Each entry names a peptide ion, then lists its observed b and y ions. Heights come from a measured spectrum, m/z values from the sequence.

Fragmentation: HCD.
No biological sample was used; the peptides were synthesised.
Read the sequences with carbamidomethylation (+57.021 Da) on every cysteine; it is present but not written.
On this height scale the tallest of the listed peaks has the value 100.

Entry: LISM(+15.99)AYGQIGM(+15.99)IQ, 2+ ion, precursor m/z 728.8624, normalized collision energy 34
* 147.076[100] y1
* 227.175[13] b2
* 260.160[77] y2
* 314.207[5] b3
* 407.196[6] y3
* 461.243[5] b4
* 464.217[8] y4
* 532.280[11] b5
* 577.301[7] y5
* 695.343[8] b6
* 705.360[1] y6
* 752.365[4] b7
* 762.381[2] y7
* 880.423[24] b8
* 993.507[4] b9
* 1050.529[7] b10
* 1197.564[2] b11

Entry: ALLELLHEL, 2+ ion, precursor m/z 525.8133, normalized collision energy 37
* 132.102[2] y1
* 185.128[56] b2
* 261.145[2] y2
* 298.213[8] b3
* 398.203[100] y3
* 427.255[3] b4
* 511.287[19] y4
* 624.372[20] y5
* 753.414[20] y6
* 866.498[16] y7
* 979.582[1] y8

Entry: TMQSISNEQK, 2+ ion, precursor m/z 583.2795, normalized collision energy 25
* 147.113[14] y1
* 233.095[59] b2
* 361.154[22] b3
* 448.186[8] b4
* 467.235[54] y8^2
* 518.257[19] y4
* 532.756[12] y9^2
* 605.289[74] y5
* 718.373[31] y6
* 805.405[96] y7
* 933.464[100] y8
* 1019.446[8] b9

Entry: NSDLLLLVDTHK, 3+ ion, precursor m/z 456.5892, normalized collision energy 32
* 147.113[24] y1
* 193.113[2] y3^2
* 202.082[25] b2
* 284.172[31] y2
* 300.161[9] y5^2
* 317.109[23] b3
* 356.703[13] y6^2
* 385.219[45] y3
* 413.245[23] y7^2
* 430.193[25] b4
* 469.787[13] y8^2
* 500.246[66] y4
* 526.329[3] y9^2
* 599.315[100] y5
* 712.399[84] y6
* 825.483[45] y7
* 938.567[12] y8

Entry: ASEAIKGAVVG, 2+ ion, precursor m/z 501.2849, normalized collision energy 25
* 159.076[7] b2
* 175.108[32] y2
* 274.176[2] y3
* 288.119[5] b3
* 359.156[9] b4
* 364.701[2] b8^2
* 414.235[6] b9^2
* 422.250[1] y9^2
* 463.769[2] b10^2
* 465.766[1] y10^2
* 472.240[10] b5
* 530.330[7] y6
* 600.335[1] b6
* 643.414[9] y7
* 657.357[1] b7
* 714.451[12] y8
* 728.394[16] b8
* 827.462[100] b9
* 843.493[9] y9
* 926.531[1] b10
* 930.525[1] y10

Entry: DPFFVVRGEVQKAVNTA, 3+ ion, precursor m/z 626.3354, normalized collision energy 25
* 191.103[10] y2
* 213.087[26] b2
* 305.146[4] y3
* 360.155[34] b3
* 366.206[1] y7^2
* 415.740[1] y8^2
* 431.235[4] b7^2
* 475.251[1] y5
* 507.224[14] b4
* 524.267[4] b9^2
* 573.801[3] b10^2
* 586.823[7] y11^2
* 603.346[3] y6
* 606.292[7] b5
* 636.357[29] y12^2
* 637.830[2] b11^2
* 685.891[73] y13^2
* 705.361[1] b6
* 731.405[4] y7
* 737.396[4] b13^2
* 759.425[100] y14^2
* 786.930[7] b14^2
* 830.473[2] y8
* 832.960[54] y15^2
* 843.952[7] b15^2
* 881.486[1] y16^2
* 894.476[2] b16^2
* 1016.537[2] y10
* 1047.526[2] b9
* 1146.594[1] b10
* 1274.653[1] b11

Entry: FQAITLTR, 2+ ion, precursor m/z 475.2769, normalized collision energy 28
* 175.119[4] y1
* 276.134[43] b2
* 276.167[3] y2
* 347.171[18] b3
* 389.251[4] y3
* 401.743[3] y7^2
* 460.255[1] b4
* 490.298[25] y4
* 603.382[22] y5
* 674.420[100] y6
* 802.478[5] y7

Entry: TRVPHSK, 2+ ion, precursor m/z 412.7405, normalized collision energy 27
* 147.113[27] y1
* 234.145[79] y2
* 258.156[12] b2
* 296.172[52] b5^2
* 339.688[56] b6^2
* 357.224[17] b3
* 362.217[1] y6^2
* 371.204[6] y3
* 454.277[9] b4
* 468.257[15] y4
* 567.325[8] y5
* 591.336[100] b5
* 678.368[25] b6

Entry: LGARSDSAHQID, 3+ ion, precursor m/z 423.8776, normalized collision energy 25
* 134.045[9] y1
* 171.113[3] b2
* 242.150[1] b3
* 247.129[3] y2
* 300.659[1] b6^2
* 375.187[3] y3
* 448.223[12] b9^2
* 512.246[52] y4
* 512.252[52] b10^2
* 514.741[1] y9^2
* 550.260[12] y10^2
* 568.794[7] b11^2
* 578.771[100] y11^2
* 583.283[1] y5
* 600.310[1] b6
* 670.315[2] y6
* 758.379[4] b8
* 895.438[2] b9

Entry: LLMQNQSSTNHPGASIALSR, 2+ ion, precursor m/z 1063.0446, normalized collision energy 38
* 175.119[10] y1
* 227.175[20] b2
* 262.151[6] y2
* 358.216[4] b3
* 375.235[6] y3
* 446.272[10] y4
* 486.274[1] b4
* 559.356[4] y5
* 600.317[1] b5
* 646.388[8] y6
* 717.425[4] y7
* 728.376[1] b6
* 774.447[8] y8
* 820.411[1] y16^2
* 871.500[100] y9
* 875.931[4] b17^2
* 884.440[1] y17^2
* 949.961[2] y18^2
* 1008.559[17] y10
* 1122.601[8] y11
* 1223.649[7] y12
* 1254.590[3] b11
* 1310.681[9] y13
* 1397.713[11] y14
* 1525.772[3] y15
* 1639.815[1] y16

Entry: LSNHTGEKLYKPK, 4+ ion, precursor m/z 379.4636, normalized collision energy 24
* 147.113[3] y1
* 201.123[2] b2
* 226.616[2] b4^2
* 244.166[10] y2
* 324.708[7] y5^2
* 327.510[1] b9^3
* 372.261[3] y3
* 388.755[5] y6^2
* 400.896[4] y10^3
* 434.220[5] b8^2
* 438.910[11] y11^3
* 456.914[4] b12^3
* 467.921[100] y12^3
* 481.787[5] y8^2
* 532.311[10] y9^2
* 535.324[15] y4
* 600.840[13] y10^2
* 648.408[11] y5
* 657.862[2] y11^2

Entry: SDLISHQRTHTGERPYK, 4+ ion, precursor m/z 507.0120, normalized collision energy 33
* 147.113[10] y1
* 203.066[29] b2
* 316.150[17] b3
* 375.201[2] y6^2
* 407.229[3] y3
* 425.725[5] y7^2
* 429.234[2] b4
* 458.241[4] y11^3
* 494.254[2] y8^2
* 503.927[38] y12^3
* 532.938[100] y13^3
* 570.633[49] y14^3
* 608.327[39] y15^3
* 622.828[15] y10^2
* 626.978[2] b16^3
* 646.670[20] y16^3
* 686.858[36] y11^2
* 749.394[14] y6
* 755.387[18] y12^2
* 798.903[72] y13^2
* 850.442[14] y7
* 855.445[12] y14^2
* 987.501[2] y8

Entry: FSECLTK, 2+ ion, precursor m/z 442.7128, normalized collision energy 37
* 147.113[41] y1
* 235.108[16] b2
* 248.160[100] y2
* 361.245[43] y3
* 521.275[55] y4
* 650.318[30] y5
* 737.350[91] y6

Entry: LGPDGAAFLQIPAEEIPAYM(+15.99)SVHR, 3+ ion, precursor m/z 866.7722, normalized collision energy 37
* 171.113[2] b2
* 175.119[27] y1
* 268.166[3] b3
* 312.178[12] y2
* 383.193[7] b4
* 404.692[5] y6^2
* 411.246[6] y3
* 440.211[5] y7^2
* 440.214[5] b5
* 488.737[37] y8^2
* 498.278[16] y4
* 511.251[11] b6
* 582.288[18] b7
* 645.314[9] y5
* 674.322[1] y11^2
* 729.357[31] b8
* 758.367[2] y13^2
* 808.377[14] y6
* 842.441[15] b9
* 879.414[13] y7
* 935.480[2] y16^2
* 970.499[31] b10
* 976.467[100] y8
* 1083.583[21] b11
* 1089.551[6] y9
* 1218.594[5] y10
* 1251.673[1] b13
* 1347.636[3] y11
* 1418.673[2] y12
* 1515.726[12] y13